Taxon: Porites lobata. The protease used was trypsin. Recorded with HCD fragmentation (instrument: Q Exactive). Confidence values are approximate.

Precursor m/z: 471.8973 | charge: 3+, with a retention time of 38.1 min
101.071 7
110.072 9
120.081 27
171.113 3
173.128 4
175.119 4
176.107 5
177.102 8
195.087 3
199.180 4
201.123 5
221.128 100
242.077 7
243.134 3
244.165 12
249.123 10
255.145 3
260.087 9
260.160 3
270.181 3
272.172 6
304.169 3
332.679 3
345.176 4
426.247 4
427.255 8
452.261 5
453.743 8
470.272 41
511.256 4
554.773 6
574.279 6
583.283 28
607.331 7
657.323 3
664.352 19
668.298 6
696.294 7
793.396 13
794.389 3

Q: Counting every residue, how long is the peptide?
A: Length: 13 residues.

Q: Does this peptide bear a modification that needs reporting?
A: No reportable modification.

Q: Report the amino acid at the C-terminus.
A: Arginine [R].

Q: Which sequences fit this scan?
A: TFGSDLEGHPTPR
Match probability: 0.99

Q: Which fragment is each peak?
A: y1 at 175.119, y2 at 272.172, y4 at 470.272, y5 at 607.331, y5(2+) at 304.169, y6 at 664.352, y6(2+) at 332.679, y7 at 793.396, y8(2+) at 453.743, y9(2+) at 511.256, y10(2+) at 554.773, y11(2+) at 583.283, b2 at 249.123, y2-NH3 at 255.145, y4-H2O at 452.261, y11-H2O(2+) at 574.279, a2 at 221.128, int GH at 195.087, int GSD-H2O at 242.077, int LE at 243.134, int GSD at 260.087, imm H at 110.072, imm F at 120.081

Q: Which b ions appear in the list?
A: b2.

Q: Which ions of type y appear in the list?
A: y1, y2, y4, y5, y6, y7, y8, y9, y10 and y11.